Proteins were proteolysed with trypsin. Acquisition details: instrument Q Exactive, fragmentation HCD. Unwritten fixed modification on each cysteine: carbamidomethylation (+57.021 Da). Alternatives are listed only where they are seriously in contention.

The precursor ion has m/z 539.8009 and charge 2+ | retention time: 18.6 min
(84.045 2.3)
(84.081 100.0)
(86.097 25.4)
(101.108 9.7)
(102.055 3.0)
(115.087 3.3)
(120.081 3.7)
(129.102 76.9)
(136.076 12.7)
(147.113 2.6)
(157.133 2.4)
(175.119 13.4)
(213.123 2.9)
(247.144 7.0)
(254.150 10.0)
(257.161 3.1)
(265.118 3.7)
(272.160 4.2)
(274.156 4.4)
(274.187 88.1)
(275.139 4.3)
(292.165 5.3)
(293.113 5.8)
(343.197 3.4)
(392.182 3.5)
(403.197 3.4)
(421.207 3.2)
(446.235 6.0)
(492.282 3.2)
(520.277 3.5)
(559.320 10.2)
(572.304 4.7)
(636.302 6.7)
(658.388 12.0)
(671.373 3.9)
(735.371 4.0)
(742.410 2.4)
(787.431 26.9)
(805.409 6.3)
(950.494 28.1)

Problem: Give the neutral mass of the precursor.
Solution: Subtract 1.00728 from the m/z and multiply the result by 2: 1077.587 Da.

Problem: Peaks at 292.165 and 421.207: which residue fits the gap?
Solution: The gap amounts to 129.042; the matching residue is glutamate (E) at residue mass 129.043.

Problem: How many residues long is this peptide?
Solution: A total of 9 residues.

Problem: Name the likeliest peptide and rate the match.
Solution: KYEVIGDVR [99%]

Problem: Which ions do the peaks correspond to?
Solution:
  84.045 immonium E-H2O
  84.081 immonium K-NH3
  86.097 immonium L/I
  101.108 a1
  102.055 immonium E
  136.076 immonium Y
  175.119 y1
  257.161 y2-NH3
  265.118 YE-CO internal
  274.156 b2-H2O
  274.187 y2
  275.139 b2-NH3
  292.165 b2
  293.113 YE internal
  392.182 YEV internal
  403.197 b3-H2O
  421.207 b3
  446.235 y4
  492.282 a4
  520.277 b4
  559.320 y5
  658.388 y6
  787.431 y7
  805.409 b7
  950.494 y8